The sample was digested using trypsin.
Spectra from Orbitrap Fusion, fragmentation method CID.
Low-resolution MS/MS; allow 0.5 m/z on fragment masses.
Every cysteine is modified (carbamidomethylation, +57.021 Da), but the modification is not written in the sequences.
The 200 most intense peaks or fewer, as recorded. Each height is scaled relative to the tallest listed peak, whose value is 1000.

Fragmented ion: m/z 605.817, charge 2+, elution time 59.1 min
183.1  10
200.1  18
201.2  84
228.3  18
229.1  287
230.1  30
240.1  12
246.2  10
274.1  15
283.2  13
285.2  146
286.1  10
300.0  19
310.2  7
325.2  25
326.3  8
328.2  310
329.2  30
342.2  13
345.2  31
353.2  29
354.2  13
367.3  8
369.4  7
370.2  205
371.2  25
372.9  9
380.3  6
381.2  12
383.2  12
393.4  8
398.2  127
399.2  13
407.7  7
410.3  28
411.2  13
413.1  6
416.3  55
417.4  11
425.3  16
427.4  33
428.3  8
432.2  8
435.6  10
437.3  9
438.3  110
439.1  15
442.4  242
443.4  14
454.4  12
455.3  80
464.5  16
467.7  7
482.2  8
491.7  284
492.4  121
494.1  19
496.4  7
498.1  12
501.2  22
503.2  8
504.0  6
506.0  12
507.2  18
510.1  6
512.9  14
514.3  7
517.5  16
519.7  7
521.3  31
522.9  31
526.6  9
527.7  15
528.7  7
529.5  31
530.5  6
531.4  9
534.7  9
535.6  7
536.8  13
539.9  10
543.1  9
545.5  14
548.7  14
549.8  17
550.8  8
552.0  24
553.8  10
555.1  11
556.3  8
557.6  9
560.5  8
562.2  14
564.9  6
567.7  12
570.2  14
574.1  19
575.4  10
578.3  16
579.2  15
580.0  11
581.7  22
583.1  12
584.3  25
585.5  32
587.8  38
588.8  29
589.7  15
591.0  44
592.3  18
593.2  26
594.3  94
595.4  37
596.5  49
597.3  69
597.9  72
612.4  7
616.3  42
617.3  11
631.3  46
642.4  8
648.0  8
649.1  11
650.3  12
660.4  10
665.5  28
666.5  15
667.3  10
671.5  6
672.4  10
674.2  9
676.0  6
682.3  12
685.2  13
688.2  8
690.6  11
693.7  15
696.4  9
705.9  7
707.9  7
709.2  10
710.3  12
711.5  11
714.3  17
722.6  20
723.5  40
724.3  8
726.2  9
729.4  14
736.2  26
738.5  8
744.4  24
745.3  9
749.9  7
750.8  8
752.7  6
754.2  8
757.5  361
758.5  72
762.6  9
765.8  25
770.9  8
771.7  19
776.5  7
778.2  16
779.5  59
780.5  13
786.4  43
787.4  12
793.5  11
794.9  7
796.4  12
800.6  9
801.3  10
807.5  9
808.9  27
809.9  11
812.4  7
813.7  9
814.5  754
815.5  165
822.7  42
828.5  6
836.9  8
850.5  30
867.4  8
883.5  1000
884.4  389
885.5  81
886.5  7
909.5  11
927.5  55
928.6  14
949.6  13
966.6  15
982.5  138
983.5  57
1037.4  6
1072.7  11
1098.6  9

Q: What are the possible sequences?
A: VEVPGLDYYR 99%

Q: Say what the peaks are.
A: 201.2 [a2], 229.1 [b2], 328.2 [b3], 442.4 [y7++], 491.7 [y8++], 501.2 [y3], 616.3 [y4], 617.3 [y4 isotope], 786.4 [y6], 787.4 [y6 isotope], 883.5 [y7], 884.4 [y7 isotope], 982.5 [y8], 983.5 [y8 isotope]

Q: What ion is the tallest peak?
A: m/z 883.5 is y7: the last 7 residues (PGLDYYR), charge 1+.

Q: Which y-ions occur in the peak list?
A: y3, y4, y6, y7 and y8.